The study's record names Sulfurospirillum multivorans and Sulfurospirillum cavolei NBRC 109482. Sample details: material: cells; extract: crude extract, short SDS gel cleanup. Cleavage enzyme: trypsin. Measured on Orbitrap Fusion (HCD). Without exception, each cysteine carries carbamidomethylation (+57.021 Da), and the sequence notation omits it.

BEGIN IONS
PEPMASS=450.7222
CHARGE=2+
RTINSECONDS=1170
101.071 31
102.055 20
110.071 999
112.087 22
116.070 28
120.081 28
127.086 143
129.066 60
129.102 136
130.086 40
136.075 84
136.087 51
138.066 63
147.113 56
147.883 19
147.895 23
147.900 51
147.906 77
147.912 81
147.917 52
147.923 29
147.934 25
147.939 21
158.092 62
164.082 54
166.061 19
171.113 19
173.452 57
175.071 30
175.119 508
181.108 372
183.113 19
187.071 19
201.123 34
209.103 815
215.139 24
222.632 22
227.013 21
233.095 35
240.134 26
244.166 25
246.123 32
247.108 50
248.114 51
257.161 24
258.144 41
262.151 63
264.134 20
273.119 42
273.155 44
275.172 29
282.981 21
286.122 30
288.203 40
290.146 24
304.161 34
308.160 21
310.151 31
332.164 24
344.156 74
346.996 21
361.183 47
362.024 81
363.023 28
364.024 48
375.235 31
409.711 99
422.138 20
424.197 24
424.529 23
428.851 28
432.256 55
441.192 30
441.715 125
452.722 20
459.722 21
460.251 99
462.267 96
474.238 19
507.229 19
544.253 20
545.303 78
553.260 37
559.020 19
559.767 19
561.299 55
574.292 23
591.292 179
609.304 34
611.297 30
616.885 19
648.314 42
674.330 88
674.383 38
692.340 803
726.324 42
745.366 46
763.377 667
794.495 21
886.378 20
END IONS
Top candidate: HATMVADR
Confidence: high, 99%
Modifications: none
Elemental formula: C36H61N13O12S
Bonds covered: 7 of 7
Source protein: Ferritin-like protein (SMUL_1347, A0AA86DXX3)
Location: 64-71
Neutral mass: 899.430 Da
Stretches of unproven order: none
Ions assigned:
175.119  y1
290.146  y2
361.183  y3
460.251  y4
591.292  y5
692.340  y6
763.377  y7
209.103  b2
310.151  b3
441.192  b4
611.297  b6
726.324  b7
158.092  y1-NH3
273.119  y2-NH3
344.156  y3-NH3
674.330  y6-H2O
745.366  y7-H2O
181.108  a2
441.715  prec-H2O++
171.113  int(VA)
187.071  int(AD)
233.095  int(TM)
332.164  int(TMV)
110.071  immonium H
112.087  immonium R-NH3